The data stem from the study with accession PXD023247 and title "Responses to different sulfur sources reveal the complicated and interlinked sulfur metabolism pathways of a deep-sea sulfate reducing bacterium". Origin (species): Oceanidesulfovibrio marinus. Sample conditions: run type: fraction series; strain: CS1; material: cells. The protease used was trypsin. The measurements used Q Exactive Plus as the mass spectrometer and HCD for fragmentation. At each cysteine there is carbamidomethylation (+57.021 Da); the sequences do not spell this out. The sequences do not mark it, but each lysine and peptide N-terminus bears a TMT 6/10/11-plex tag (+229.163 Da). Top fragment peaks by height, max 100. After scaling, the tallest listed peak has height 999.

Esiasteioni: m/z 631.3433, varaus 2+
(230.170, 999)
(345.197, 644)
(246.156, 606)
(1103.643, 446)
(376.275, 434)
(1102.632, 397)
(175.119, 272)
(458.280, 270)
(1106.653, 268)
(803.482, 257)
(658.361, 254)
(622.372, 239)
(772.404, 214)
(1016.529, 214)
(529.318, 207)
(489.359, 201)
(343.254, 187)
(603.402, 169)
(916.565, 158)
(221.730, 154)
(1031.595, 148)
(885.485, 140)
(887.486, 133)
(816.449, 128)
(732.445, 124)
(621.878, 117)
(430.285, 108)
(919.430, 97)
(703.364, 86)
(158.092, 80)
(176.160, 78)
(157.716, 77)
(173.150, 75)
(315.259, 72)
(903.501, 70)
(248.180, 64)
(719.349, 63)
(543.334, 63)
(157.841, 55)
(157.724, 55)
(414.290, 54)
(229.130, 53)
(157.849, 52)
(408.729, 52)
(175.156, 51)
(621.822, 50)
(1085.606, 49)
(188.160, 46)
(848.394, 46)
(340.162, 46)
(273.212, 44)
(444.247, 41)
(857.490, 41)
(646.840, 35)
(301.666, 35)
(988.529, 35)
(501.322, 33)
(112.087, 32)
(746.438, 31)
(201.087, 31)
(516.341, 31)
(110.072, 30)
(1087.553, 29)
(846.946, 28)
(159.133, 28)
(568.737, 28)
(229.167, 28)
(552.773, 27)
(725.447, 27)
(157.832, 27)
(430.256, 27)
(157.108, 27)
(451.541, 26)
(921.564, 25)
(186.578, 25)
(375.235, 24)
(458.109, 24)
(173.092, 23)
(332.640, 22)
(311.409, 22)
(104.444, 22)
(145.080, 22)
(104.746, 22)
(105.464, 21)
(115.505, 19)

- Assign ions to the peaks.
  {"175.119": "y1 +R", "246.156": "y2 +A", "719.349": "y6", "848.394": "y7 +E", "919.430": "y8 +A", "343.254": "b1 +L", "414.290": "b2 +A", "543.334": "b3 +E", "703.364": "b4 +C", "816.449": "b5 +L", "887.486": "b6 +A", "1016.529": "b7 +E", "157.108": "y1-H2O", "158.092": "y1-NH3", "229.130": "y2-NH3", "315.259": "a1", "988.529": "a7", "112.087": "immonium R-NH3", "230.170": "cleaved tag"}

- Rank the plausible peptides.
  LAECLAEAR
Certainty: 0.99
Close rivals: n/a

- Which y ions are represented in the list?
  y1, y2, y6, y7 and y8.